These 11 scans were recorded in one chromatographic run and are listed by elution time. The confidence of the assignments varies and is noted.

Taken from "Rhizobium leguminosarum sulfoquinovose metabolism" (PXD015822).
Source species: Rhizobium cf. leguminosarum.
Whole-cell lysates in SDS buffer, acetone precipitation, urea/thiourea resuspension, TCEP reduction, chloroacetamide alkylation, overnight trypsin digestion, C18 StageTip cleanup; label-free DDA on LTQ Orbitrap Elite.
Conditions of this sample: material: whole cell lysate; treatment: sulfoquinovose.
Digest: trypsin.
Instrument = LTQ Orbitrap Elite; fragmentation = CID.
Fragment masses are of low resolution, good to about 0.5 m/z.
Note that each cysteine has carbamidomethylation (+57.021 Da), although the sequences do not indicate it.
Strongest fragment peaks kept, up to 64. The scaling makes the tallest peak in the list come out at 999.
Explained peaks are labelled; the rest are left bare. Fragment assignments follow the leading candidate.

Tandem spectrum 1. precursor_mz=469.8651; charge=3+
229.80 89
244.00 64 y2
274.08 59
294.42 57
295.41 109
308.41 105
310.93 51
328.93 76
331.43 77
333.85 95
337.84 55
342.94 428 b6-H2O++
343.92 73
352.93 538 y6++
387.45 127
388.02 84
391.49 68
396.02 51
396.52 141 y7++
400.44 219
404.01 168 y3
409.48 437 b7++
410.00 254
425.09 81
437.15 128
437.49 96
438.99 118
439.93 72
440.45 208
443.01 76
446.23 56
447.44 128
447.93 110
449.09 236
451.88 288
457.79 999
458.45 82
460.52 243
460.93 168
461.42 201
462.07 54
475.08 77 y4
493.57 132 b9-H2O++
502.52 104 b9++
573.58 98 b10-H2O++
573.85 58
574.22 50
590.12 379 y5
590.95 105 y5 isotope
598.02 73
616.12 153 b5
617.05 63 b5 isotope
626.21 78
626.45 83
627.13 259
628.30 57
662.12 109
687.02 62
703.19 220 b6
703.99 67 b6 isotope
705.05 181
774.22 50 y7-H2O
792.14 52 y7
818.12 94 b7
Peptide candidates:
1) VHDYTSDN(deam)ACPK 98%
PTMs: deamidation on N8
Calculated monoisotopic mass: 1406.5772 Da
Share of listed intensity explained: 36%
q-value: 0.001
Order taken from the database: V1-T5, P11-K12

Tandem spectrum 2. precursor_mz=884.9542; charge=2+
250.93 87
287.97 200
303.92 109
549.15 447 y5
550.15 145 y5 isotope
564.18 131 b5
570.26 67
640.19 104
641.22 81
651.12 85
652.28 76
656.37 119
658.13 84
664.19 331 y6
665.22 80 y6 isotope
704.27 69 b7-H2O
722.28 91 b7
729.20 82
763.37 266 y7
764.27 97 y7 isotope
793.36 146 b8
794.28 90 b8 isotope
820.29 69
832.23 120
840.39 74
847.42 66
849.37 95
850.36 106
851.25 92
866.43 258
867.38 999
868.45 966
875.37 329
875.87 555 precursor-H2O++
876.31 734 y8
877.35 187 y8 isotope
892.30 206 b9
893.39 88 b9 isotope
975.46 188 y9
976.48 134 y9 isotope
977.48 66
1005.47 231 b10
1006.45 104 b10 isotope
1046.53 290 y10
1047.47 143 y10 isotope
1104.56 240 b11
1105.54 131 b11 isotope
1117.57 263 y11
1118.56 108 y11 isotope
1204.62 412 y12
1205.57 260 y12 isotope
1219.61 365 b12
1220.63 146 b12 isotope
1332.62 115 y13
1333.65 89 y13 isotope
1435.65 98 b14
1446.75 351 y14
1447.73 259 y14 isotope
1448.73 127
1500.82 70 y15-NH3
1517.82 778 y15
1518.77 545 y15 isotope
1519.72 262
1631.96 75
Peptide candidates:
1) HLANQSAAVLVDSETGR selected as M+1 99%
PTMs: none
Calculated monoisotopic mass: 1766.8911 Da
Share of listed intensity explained: 65%
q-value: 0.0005
Order taken from the database: H1-L2, S13-E14, T15-R17

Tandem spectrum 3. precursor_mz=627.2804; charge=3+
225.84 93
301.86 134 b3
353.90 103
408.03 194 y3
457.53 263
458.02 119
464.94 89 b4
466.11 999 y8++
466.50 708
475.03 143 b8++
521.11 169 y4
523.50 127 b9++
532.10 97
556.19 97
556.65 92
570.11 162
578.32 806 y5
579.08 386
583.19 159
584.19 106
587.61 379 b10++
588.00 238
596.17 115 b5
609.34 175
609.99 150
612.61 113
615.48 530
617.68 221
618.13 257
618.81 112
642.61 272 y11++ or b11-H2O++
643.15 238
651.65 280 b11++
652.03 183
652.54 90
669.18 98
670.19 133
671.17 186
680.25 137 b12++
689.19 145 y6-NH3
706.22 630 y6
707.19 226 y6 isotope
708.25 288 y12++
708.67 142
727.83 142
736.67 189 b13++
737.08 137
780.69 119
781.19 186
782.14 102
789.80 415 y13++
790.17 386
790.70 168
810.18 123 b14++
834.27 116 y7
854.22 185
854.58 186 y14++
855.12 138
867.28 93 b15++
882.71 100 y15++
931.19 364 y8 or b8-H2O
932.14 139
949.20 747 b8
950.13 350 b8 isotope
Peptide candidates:
1) N(deam)GEYMHDTPQQGLFNK 95%
PTMs: deamidation on N1
Calculated monoisotopic mass: 1878.8207 Da
Share of listed intensity explained: 53%
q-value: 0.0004
Order taken from the database: H6-T8

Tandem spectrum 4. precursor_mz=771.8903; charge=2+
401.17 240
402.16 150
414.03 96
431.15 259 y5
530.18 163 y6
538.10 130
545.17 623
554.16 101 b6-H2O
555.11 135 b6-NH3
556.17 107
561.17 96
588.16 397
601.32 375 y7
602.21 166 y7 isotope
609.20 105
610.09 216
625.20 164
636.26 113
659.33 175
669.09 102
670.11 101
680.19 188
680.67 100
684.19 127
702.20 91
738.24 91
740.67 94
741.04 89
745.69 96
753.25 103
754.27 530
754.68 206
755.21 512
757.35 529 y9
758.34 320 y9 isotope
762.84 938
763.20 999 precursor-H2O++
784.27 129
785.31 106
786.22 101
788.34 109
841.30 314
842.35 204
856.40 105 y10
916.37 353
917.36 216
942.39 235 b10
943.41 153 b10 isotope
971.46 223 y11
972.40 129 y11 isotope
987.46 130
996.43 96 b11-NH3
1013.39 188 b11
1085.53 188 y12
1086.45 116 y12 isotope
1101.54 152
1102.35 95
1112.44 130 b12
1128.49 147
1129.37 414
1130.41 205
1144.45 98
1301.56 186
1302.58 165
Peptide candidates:
1) AGEEANN(deam)VGVAVGLGGK 85%
2) AGEEAN(deam)NVGVAVGLGGK 5%
These differ only in where the modification sits.
PTMs: deamidation on N7
Calculated monoisotopic mass: 1541.7686 Da
Share of listed intensity explained: 34%
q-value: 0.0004
Order taken from the database: A1-A5, G9-V10, G13-K17

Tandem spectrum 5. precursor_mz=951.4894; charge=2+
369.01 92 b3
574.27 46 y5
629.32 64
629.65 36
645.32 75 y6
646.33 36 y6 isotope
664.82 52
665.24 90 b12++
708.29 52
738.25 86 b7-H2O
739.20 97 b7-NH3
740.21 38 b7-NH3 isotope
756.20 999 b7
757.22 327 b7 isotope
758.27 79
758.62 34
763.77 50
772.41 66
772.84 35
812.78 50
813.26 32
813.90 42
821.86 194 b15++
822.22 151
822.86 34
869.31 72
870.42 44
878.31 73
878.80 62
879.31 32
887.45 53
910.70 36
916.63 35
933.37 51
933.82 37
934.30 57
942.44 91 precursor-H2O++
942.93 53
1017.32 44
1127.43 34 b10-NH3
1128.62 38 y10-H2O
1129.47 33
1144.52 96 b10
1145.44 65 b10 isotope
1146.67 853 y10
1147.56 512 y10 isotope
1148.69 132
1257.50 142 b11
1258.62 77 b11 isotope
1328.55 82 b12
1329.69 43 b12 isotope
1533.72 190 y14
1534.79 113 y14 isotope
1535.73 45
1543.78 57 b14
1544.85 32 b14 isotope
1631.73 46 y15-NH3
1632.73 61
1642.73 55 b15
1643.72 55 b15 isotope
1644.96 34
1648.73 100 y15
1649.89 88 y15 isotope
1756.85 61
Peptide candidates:
1) RPN(deam)SQGDPYQIASQVLK 90%
2) RPNSQ(deam)GDPYQIASQVLK 5%
These differ only in where the modification sits.
PTMs: deamidation on N3
Calculated monoisotopic mass: 1900.9643 Da
Share of listed intensity explained: 73%
Order taken from the database: R1-P2, S4-D7, P8-Q10, S13-Q14, L16-K17

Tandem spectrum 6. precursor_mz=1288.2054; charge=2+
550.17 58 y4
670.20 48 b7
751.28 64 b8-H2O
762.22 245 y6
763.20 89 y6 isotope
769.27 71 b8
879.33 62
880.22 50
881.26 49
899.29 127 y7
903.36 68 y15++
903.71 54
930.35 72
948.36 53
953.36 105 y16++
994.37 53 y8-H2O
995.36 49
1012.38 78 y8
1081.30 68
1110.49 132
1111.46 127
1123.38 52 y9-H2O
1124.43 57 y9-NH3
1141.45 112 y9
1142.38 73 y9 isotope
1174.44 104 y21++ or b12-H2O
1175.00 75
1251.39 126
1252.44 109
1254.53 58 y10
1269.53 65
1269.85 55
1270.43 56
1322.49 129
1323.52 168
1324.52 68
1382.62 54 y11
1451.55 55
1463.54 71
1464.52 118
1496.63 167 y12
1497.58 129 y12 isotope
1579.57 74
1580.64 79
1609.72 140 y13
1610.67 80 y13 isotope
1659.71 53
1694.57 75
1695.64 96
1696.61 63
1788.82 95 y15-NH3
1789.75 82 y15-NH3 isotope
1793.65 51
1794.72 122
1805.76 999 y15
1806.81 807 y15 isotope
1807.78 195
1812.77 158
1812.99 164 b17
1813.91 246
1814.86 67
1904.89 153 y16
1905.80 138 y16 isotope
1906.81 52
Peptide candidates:
1) IIGETGVVPVINQIELHPDFQQK selected as M+1 99%
PTMs: none
Calculated monoisotopic mass: 2573.3853 Da
Share of listed intensity explained: 59%
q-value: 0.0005
Order taken from the database: I1-V7, P9-V10, P18-D19, F20-K23

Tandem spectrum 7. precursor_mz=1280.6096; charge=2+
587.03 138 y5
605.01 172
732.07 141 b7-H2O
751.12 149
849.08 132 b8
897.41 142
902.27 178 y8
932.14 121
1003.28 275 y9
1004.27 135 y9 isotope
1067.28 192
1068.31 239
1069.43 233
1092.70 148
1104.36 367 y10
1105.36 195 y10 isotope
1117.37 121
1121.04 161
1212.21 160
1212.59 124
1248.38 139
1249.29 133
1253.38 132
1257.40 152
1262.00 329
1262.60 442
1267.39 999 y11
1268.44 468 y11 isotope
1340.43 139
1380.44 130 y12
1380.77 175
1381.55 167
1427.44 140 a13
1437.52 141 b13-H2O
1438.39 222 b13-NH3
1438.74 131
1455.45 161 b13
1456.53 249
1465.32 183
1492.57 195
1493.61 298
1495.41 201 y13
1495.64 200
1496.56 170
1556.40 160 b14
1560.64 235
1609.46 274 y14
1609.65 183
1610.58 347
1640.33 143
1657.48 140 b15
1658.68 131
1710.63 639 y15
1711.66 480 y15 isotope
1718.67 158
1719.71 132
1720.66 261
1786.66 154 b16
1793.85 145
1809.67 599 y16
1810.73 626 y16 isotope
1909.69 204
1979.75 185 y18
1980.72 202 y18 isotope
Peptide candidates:
1) DDYSVAVVTNDIYTTEDAEALVR selected as M+1 99%
PTMs: none
Calculated monoisotopic mass: 2558.2024 Da
Share of listed intensity explained: 51%
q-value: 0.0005
Order taken from the database: D1-V5, A6-V7, D17-A18, E19-R23

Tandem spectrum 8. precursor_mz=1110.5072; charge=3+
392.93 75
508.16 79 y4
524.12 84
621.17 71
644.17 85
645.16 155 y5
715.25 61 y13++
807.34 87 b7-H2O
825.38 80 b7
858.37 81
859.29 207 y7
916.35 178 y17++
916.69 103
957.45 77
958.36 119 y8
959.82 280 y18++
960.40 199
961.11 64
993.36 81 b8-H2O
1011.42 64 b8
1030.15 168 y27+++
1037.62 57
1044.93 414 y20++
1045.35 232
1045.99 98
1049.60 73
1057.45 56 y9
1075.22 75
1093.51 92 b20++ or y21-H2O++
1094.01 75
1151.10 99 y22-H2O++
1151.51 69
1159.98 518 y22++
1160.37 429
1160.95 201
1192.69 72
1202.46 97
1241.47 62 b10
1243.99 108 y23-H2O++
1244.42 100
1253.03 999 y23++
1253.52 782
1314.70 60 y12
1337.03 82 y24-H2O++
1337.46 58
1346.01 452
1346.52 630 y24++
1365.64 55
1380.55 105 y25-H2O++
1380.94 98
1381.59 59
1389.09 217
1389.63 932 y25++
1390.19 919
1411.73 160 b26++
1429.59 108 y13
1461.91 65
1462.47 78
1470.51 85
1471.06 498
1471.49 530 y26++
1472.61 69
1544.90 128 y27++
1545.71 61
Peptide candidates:
1) AGLFYSWWDDGLSGETDDIGSVVTLHN(deam)SMR 90%
PTMs: deamidation on N27
Calculated monoisotopic mass: 3328.4983 Da
Share of listed intensity explained: 53%
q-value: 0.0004
Order taken from the database: A1-L3, G11-L12, G14-D17, I19-S21, T24-L25, N27-R30

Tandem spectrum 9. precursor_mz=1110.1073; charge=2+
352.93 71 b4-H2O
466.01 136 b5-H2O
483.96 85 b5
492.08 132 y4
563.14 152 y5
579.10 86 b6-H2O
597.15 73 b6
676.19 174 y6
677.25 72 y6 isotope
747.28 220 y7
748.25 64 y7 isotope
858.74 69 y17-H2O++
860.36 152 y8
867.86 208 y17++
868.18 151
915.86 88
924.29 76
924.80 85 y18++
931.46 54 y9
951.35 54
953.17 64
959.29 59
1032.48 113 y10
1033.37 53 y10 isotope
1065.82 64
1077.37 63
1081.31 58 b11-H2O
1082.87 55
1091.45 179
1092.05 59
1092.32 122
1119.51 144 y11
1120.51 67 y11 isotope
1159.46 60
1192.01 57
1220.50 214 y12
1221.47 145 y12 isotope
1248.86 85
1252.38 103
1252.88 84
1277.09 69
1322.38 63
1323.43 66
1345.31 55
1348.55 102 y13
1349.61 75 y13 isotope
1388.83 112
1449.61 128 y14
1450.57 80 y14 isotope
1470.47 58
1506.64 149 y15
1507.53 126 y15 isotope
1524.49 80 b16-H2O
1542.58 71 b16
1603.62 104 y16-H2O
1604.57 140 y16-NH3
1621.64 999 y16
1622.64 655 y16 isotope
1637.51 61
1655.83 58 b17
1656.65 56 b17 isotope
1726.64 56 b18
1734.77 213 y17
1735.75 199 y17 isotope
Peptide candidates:
1) EGLALIN(deam)GTQTSTALALAGLFR selected as M+1 85%
PTMs: deamidation on N7
Calculated monoisotopic mass: 2217.2005 Da
Share of listed intensity explained: 76%
Order taken from the database: E1-A4, G19-R22

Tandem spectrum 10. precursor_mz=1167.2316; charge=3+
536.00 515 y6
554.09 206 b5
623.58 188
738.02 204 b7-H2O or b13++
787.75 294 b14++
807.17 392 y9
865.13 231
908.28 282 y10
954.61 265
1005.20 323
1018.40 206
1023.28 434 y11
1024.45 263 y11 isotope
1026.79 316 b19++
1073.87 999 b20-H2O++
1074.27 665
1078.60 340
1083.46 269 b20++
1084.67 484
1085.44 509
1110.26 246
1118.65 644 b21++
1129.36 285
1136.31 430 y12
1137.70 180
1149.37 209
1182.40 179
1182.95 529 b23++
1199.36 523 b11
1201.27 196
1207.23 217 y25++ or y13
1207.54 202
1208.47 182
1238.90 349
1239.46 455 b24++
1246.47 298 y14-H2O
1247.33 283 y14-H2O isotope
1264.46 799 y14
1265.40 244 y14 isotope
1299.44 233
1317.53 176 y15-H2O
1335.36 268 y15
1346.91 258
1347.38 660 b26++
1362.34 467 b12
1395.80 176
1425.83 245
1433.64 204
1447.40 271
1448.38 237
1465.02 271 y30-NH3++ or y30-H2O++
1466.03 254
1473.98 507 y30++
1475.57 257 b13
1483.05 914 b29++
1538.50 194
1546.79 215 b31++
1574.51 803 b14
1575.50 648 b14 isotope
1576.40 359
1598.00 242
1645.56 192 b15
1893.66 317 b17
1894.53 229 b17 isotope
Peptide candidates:
1) NDPNLSDTNDIYLVATFGTLAGALDTN(deam)GVGAGGFK 95%
PTMs: deamidation on N27
Calculated monoisotopic mass: 3498.6791 Da
Share of listed intensity explained: 65%
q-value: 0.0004
Order taken from the database: N1-L5, S6-I11, T16-F17, G18-T19, G22-A23, N27-V29, G30-A31, G32-K35

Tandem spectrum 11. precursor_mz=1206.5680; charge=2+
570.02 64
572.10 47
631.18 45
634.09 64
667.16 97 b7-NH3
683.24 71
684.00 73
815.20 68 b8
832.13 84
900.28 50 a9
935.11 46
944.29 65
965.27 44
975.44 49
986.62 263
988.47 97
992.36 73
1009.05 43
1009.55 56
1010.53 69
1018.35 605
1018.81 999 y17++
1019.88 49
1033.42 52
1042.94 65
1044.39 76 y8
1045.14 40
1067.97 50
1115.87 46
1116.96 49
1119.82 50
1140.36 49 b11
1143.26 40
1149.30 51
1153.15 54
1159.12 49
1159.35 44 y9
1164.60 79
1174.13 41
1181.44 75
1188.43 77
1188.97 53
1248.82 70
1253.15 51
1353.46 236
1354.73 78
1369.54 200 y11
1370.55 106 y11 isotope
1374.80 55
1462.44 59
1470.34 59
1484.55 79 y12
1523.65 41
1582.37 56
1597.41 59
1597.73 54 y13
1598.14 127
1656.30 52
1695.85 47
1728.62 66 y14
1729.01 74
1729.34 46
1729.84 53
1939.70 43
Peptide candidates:
1) N(deam)GGFPPLMIDPIDFTQM(ox)FAQR 65%